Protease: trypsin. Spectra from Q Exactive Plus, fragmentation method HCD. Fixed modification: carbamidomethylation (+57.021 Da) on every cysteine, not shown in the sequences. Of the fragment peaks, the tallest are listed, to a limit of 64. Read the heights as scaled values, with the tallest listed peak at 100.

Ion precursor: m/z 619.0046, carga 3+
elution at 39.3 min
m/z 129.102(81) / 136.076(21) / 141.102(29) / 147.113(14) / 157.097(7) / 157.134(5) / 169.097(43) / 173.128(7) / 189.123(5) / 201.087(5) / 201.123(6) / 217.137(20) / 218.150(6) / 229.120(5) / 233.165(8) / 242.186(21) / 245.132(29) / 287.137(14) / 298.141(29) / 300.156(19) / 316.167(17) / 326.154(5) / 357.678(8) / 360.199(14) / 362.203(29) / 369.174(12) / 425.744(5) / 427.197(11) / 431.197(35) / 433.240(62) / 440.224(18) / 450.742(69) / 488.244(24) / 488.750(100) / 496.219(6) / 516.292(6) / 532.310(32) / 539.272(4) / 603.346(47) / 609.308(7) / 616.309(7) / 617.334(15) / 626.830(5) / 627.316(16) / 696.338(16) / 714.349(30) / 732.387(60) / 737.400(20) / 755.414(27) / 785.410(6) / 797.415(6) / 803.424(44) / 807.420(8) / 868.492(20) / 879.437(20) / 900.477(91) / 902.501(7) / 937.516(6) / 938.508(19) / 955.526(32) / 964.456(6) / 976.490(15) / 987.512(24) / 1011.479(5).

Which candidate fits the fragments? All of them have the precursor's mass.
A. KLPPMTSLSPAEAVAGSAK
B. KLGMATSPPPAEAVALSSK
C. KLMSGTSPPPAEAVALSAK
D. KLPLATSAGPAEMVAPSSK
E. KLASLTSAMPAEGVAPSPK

A, peptide KLPPMTSLSPAEAVAGSAK. Count the b and y ions that match: 17 for A, 3 for B, 4 for C, 4 for D and 3 for E.

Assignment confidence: near certain, 99%
Matched peaks: {"129.102": "y1-H2O", "141.102": "int(PA-CO)", "147.113": "y1", "169.097": "int(PA)", "201.087": "int(AE)", "201.123": "y2-NH3", "218.150": "y2", "242.186": "b2", "298.141": "int(PAE)", "300.156": "int(EAV)", "326.154": "int(PPM)", "362.203": "y4", "369.174": "int(PAEA)", "425.744": "b8-H2O++", "427.197": "int(PPMT)", "433.240": "y5", "450.742": "y10++", "532.310": "y6", "603.346": "y7", "626.830": "b12++", "627.316": "int(PPMTSL)", "732.387": "y8", "737.400": "b7-H2O", "755.414": "b7", "785.410": "y9-H2O", "803.424": "y9", "807.420": "y17++", "868.492": "b8", "900.477": "y10", "937.516": "b9-H2O", "938.508": "b9-NH3", "955.526": "b9", "987.512": "y11"}